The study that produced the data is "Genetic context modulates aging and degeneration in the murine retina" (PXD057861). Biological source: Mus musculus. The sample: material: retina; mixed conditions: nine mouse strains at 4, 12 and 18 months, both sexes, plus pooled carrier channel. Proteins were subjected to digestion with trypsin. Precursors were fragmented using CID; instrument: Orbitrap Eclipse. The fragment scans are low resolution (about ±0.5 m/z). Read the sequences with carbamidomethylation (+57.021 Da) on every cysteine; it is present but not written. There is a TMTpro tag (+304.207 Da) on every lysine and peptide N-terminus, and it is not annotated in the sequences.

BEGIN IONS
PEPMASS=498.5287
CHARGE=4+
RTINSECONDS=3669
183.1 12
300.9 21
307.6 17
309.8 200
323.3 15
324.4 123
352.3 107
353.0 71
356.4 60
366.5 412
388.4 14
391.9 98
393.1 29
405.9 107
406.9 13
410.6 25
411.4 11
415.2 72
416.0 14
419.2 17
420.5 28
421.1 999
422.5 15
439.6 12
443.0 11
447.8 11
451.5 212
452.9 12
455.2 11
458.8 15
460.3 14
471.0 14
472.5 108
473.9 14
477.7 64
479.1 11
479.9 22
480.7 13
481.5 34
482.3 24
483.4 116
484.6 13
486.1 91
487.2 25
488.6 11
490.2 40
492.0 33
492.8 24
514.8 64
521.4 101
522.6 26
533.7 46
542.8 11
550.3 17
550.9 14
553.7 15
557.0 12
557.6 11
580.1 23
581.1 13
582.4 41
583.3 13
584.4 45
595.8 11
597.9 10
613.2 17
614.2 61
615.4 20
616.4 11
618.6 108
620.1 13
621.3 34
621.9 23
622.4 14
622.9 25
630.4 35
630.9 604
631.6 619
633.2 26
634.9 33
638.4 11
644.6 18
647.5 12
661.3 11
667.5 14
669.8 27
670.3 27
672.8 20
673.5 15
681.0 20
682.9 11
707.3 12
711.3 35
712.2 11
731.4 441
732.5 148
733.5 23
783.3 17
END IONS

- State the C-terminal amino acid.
  Lysine, K.

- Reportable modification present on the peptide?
  No modification to report.

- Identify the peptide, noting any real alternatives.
  SEPIPESNEGPVK
Est. probability: 0.99

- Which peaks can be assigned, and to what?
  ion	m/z
y9++	630.9
b4+	731.4
b4++	366.5
y1+	451.5
b3++	309.8
b4+ iso1	732.5
y3++	324.4
b3+	618.6
b2+	521.4
b2+ iso1	522.6

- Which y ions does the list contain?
  y1, y3 and y9.

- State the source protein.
  Protein disulfide-isomerase A3 (Pdia3, P27773), residues 367 to 379.